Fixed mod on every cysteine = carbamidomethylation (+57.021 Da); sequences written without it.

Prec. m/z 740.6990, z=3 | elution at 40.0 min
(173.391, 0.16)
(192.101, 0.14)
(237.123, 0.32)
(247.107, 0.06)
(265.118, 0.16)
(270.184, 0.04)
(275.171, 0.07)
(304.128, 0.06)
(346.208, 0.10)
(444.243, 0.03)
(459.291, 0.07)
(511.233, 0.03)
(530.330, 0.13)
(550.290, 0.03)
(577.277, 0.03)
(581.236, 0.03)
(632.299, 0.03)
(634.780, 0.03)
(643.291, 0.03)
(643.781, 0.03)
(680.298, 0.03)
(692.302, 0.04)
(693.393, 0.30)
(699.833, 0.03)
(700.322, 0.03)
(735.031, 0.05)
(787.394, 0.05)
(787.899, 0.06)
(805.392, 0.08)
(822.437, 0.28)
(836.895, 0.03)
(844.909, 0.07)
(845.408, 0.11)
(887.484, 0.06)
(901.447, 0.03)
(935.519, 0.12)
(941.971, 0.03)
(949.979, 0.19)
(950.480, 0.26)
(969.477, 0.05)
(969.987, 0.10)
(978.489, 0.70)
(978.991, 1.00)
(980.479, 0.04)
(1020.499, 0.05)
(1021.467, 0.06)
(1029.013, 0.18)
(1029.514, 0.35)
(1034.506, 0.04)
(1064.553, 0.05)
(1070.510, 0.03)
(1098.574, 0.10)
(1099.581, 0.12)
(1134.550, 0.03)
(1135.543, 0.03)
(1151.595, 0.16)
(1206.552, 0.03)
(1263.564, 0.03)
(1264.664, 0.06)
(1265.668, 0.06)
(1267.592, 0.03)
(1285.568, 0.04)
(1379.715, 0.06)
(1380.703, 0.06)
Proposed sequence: YTGPIDGHDISELEYALAGAK
P(correct): 99%
Other possibilities: none close
Modifications: none
Chemical formula: C99H150N24O34
Theoretical neutral mass: 2219.0746 Da
Precursor error: +0.2 ppm
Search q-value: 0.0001
Organism: Ferrimicrobium acidiphilum
Measured neutral mass: 2219.075 Da
Stretches of unproven order: G7-H8, D9-I10, G19-K21
What each peak is: 237.123 -> a2, 247.107 -> b2-H2O, 265.118 -> b2, 275.171 -> y3, 304.128 -> b3-H2O, 346.208 -> y4, 459.291 -> y5, 530.330 -> y6, 643.291 -> b12 2+, 693.393 -> y7, 699.833 -> b13 2+, 787.394 -> y15 2+, 787.899 -> y15 2+ isotope, 822.437 -> y8, 844.909 -> y16 2+, 845.408 -> y16 2+ isotope, 901.447 -> y17 2+, 935.519 -> y9, 949.979 -> y18 2+, 950.480 -> y18 2+ isotope, 969.477 -> y19-H2O 2+, 969.987 -> y19-H2O 2+ isotope, 978.489 -> y19 2+, 978.991 -> y19 2+ isotope, 1020.499 -> y20-NH3 2+, 1029.013 -> y20 2+, 1029.514 -> y20 2+ isotope, 1064.553 -> y10, 1151.595 -> y11, 1285.568 -> b12, 1379.715 -> y13

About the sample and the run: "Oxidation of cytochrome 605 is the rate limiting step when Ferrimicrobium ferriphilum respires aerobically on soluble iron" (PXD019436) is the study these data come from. The sample analysed here came from Ferrimicrobium acidiphilum DSM 19497. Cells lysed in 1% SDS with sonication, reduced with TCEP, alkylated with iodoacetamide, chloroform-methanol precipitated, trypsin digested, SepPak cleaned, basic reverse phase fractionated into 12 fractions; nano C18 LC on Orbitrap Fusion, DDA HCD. Experimental condition: run type: fraction series; strain: DSM 19497; material: cells; fraction: basic reverse phase fraction 09. Proteins were subjected to digestion with trypsin. Data were collected with HCD fragmentation on Orbitrap Fusion.